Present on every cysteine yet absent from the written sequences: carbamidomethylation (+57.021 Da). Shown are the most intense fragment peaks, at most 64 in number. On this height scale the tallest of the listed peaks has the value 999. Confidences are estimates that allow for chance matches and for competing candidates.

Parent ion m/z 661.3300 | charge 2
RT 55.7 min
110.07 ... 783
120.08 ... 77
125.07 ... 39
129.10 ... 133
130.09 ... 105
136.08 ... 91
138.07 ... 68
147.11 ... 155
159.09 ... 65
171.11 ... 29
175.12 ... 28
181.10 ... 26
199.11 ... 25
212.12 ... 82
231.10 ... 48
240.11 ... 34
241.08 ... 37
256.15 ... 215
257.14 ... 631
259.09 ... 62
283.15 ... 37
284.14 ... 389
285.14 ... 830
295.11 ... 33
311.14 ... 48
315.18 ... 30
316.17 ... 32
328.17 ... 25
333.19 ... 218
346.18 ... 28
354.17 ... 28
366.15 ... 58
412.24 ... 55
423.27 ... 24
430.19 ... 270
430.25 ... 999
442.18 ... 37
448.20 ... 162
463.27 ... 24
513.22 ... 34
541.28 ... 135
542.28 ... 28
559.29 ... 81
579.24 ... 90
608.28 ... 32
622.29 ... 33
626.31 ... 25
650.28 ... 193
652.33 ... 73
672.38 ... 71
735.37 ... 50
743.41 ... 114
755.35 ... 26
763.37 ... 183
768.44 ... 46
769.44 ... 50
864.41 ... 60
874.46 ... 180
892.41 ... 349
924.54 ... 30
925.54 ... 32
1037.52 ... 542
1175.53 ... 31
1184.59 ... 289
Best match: HFYMALEPWK
Chance of being right: 99%
Elemental formula: C65H88N14O14S
Calculated mass: 1320.6325 Da
Matched intensity: 90%
Backbone bonds with an ion: 9 of 9
Organism: Homo sapiens
Explained peaks: y1 (147.11), y2 (333.19), y3 (430.25), y4 (559.29), y5 (672.38), y6 (743.41), y7 (874.46), y8 (1037.52), y9 (1184.59), b2 (285.14), b3 (448.20), b4 (579.24), b5 (650.28), b6 (763.37), b7 (892.41), b9 (1175.53), y1-H2O (129.10), y1-NH3 (130.09), y2-H2O (315.18), y2-NH3 (316.17), y3-H2O (412.24), y4-H2O (541.28), b3-H2O (430.19), a2 (257.14), a5 (622.29), a6 (735.37), a7 (864.41), parent-H2O++ (652.33), internal PW-CO (256.15), internal FY-CO (283.15), internal PW (284.14), internal YM (295.11), internal FY (311.14), internal YMA (366.15), internal FYM (442.18), internal FYMA (513.22), imm. H (110.07), imm. F (120.08), imm. Y (136.08), imm. W (159.09)

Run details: Biological source: Homo sapiens. MS/MS fragmentation: HCD.